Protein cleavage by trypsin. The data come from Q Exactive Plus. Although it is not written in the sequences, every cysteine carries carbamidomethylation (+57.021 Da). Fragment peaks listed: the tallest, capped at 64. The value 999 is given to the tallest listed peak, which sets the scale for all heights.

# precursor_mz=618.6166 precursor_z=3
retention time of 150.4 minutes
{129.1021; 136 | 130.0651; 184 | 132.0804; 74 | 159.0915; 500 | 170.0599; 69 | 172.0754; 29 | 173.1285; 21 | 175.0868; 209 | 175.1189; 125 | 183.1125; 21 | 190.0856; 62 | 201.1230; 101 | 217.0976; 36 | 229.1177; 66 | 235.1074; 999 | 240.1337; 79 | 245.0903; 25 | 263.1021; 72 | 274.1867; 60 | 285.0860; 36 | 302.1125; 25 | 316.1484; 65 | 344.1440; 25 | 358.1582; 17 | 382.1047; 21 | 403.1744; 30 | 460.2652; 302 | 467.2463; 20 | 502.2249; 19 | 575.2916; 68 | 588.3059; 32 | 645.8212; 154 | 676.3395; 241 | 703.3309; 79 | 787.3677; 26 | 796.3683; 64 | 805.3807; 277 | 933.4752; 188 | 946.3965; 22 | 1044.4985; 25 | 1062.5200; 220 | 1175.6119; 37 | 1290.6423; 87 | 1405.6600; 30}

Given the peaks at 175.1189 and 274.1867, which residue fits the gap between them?
The gap is 99.0678, which matches valine (V), residue mass 99.0684.

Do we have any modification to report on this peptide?
Yes, this peptide carries deamidation on N5.

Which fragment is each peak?
175.1189 [y1], 274.1867 [y2], 460.2652 [y3], 575.2916 [y4], 676.3395 [y5], 805.3807 [y6], 933.4752 [y7], 467.2463 [y7 2+], 1062.5200 [y8], 1175.6119 [y9], 588.3059 [y9 2+], 1290.6423 [y10], 645.8212 [y10 2+], 1405.6600 [y11], 703.3309 [y11 2+], 796.3683 [y12 2+], 263.1021 [b2], 787.3677 [y6-H2O], 1044.4985 [y8-H2O], 245.0903 [b2-H2O], 235.1074 [a2], 201.1230 [internal N[Deamidated]L-CO], 229.1177 [internal N[Deamidated]L], 302.1125 [internal WD], 344.1440 [internal DN[Deamidated]L], 358.1582 [internal N[Deamidated]LE], 502.2249 [internal TDWV], 159.0915 [imm(W)]

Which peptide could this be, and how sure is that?
- DFWDN[Deamidated]LEKETDWVR (confidence 99%)

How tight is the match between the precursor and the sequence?
That is an error of +0.6 ppm, since the calculated m/z is 618.6162.

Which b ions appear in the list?
b2.